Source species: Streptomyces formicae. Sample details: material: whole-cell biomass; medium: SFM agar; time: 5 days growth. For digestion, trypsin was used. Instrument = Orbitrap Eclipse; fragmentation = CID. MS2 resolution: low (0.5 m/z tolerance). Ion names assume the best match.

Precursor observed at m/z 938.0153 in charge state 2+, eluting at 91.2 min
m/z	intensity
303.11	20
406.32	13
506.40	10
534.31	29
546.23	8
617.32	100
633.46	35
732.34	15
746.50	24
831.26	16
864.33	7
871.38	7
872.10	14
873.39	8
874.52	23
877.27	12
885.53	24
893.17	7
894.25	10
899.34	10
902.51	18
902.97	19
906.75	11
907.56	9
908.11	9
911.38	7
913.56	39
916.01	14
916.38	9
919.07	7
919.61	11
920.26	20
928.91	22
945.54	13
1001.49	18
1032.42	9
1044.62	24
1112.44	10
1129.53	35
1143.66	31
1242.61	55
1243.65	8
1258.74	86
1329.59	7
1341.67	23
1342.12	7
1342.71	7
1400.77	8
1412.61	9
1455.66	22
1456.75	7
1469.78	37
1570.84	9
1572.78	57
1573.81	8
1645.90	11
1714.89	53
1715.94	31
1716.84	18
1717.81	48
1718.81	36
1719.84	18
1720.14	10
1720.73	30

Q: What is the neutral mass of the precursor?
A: (m/z − 1.00728) × 2 = 1874.016 Da.

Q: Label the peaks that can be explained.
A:
303.11	y3
406.32	b1
506.40	a3
534.31	b3
546.23	y6
617.32	y7
633.46	b4
732.34	y8
746.50	b5
831.26	y9
874.52	b6
928.91	prec-H2O++
945.54	b7
1001.49	y11
1044.62	b8
1112.44	y12-NH3
1129.53	y12
1143.66	b9
1242.61	y13
1243.65	y13 iso1
1258.74	b10
1329.59	b11
1341.67	y14
1400.77	b12
1412.61	y15
1469.78	y16
1572.78	b14
1573.81	b14 iso1

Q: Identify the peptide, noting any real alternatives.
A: (+304.21)-TGAVIQAVVDAAGDAGR
Confidence: 99%

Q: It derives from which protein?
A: DUF541 domain-containing protein (KY5_7156, A0A291QL26), residues 141 to 157.

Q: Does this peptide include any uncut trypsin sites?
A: Missed cleavages: none.